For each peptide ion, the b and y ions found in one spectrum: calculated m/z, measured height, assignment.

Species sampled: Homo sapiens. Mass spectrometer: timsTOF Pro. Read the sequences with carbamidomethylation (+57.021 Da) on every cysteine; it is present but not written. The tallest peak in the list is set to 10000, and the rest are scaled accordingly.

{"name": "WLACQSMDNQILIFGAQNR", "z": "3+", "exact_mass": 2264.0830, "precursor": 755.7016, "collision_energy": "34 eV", "mz": [805.432, 346.677, 692.347, 300.171, 417.220, 918.516, 1106.439, 545.279, 992.396, 531.238, 289.162, 488.258, 877.370, 1031.600, 659.297, 746.329, 1347.582, 1234.498], "relInt": [10000, 8770, 8188, 8013, 7603, 6431, 4912, 4795, 4736, 4270, 3743, 3450, 2983, 2983, 2749, 2280, 2047, 1871], "ann": ["y7", "y6(2+)", "y6", "b2", "y3", "y8", "b9", "y5", "b8", "b4", "y2", "y4", "b7", "y9", "b5", "b6", "b11", "b10"]}

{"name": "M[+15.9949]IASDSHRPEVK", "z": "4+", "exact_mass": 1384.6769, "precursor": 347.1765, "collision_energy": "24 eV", "mz": [628.378, 261.127, 527.767, 472.277, 852.469, 765.437, 534.223], "relInt": [10000, 7500, 6318, 4653, 3611, 3542, 3403], "ann": ["y5", "b2", "y9(2+)", "y4", "y7", "y6", "b5"]}

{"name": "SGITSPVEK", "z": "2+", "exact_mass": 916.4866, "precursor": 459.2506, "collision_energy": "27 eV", "mz": [660.356, 472.277, 276.155, 258.145, 771.388, 830.462, 559.309, 375.224, 446.225, 773.440, 642.346], "relInt": [10000, 4963, 4299, 3489, 1941, 1917, 1892, 1720, 1450, 934, 860], "ann": ["y6", "y4", "y2", "b3", "b8", "y8", "y5", "y3", "b5", "y7", "b7"]}